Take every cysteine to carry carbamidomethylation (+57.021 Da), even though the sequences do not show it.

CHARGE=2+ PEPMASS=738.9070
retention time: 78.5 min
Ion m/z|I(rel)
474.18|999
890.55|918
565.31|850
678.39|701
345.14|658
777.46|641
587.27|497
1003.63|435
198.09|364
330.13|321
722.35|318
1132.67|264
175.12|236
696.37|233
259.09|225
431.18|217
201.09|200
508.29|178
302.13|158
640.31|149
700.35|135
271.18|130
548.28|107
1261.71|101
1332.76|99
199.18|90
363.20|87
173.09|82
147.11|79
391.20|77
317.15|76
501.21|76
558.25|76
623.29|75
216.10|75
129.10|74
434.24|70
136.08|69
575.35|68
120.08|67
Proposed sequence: (+43.01)-TAEEILVLGGYLR - near certain, 99%
Modifications: carbamylation on the N-terminus
Monoisotopic mass: 1475.7984 Da
Mass error: +0.7 ppm
Share of listed intensity explained: 83%
Bonds covered: 10 of 12
Source protein: Phostensin (PPP1R18, Q6NYC8)
Protein positions: 508-520
Observed mass: 1475.799 Da
Fragment matches: 175.12 y1, 508.29 y4, 565.31 y5, 678.39 y6, 777.46 y7, 890.55 y8, 1003.63 y9, 1132.67 y10, 1261.71 y11, 1332.76 y12, 216.10 b2, 345.14 b3, 474.18 b4, 587.27 b5, 700.35 b6, 271.18 y2-NH3, 434.24 y3-NH3, 548.28 y5-NH3, 198.09 b2-H2O, 317.15 a3, 173.09 int(AE-CO), 201.09 int(AE), 259.09 int(EE), 330.13 int(AEE), 391.20 int(LGGY), 136.08 Y immonium

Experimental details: The sample was prepared from Homo sapiens. Sample details: clinical group: histologically normal; time: adult; material: CD4+ T cells; extract: basic reversed-phase peptide fractionation; method: basic reversed-phase fractionation, LTQ Orbitrap Elite; fraction: 17. How were the ions fragmented? By HCD.